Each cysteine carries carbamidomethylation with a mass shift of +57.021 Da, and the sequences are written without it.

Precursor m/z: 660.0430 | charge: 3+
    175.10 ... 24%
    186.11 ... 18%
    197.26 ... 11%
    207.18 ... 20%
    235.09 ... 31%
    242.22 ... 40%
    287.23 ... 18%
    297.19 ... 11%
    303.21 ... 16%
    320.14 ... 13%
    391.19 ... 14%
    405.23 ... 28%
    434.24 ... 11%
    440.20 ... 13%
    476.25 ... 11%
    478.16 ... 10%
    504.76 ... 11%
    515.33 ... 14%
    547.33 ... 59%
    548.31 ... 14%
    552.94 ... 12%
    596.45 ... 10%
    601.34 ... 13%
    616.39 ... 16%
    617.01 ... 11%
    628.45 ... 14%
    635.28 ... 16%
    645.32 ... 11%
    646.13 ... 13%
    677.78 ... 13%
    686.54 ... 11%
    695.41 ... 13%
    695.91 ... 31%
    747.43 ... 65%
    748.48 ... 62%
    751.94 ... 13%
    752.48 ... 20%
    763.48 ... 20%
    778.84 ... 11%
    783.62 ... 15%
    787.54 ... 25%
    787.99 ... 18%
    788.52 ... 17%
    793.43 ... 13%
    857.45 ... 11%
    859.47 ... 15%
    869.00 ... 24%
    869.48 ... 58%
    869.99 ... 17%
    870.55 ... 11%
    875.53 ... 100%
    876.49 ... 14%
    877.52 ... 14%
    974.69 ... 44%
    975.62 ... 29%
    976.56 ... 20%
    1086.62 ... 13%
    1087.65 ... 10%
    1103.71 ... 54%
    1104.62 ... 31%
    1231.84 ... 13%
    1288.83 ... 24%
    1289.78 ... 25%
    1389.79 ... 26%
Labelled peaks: 175.10 y(1) +R | 303.21 y(2) +Q | 434.24 y(3) +M | 547.33 y(4) +L | 875.53 y(7) +QSI | 974.69 y(8) +V | 1288.83 y(11) +GKE | 645.32 y(11)^2 | 1389.79 y(12) +T | 695.41 y(12)^2 | 751.94 y(13)^2 +L | 787.54 y(14)^2 +A | 869.00 y(15)^2 +Y | 242.22 b(2) +LK | 405.23 b(3) +Y | 476.25 b(4) +A | 686.54 y(12)-18^2 | 616.39 y(10)^2 or b(11)^2 | 747.43 y(6) or b(7) | 1086.62 y(9)-17 or b(10)-17 | 1103.71 b(10) or y(9) | 1231.84 y(10) or b(11) | 548.31 y(4) M+1 | 876.49 y(7) M+1 | 975.62 y(8) M+1
Candidate peptides:
#1 LKYALTGKEVQSILMQR 99%
Mods: none
Chemical formula: C88H152N24O25S
Theoretical neutral mass: 1977.1081 Da
Share of listed intensity explained: 50%
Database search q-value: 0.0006
Protein: 40S ribosomal protein S4 (CHLRE_06g308250v5, A8IMP6)
Neutral mass: 1977.107 Da
Order taken from the database: L1-K2, G7-E9, Q11-I13

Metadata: Sample from Chlamydomonas reinhardtii. Protein cleavage by trypsin. Acquisition instrument: Orbitrap Fusion Lumos. Expect fragment mass errors of up to 0.5 m/z.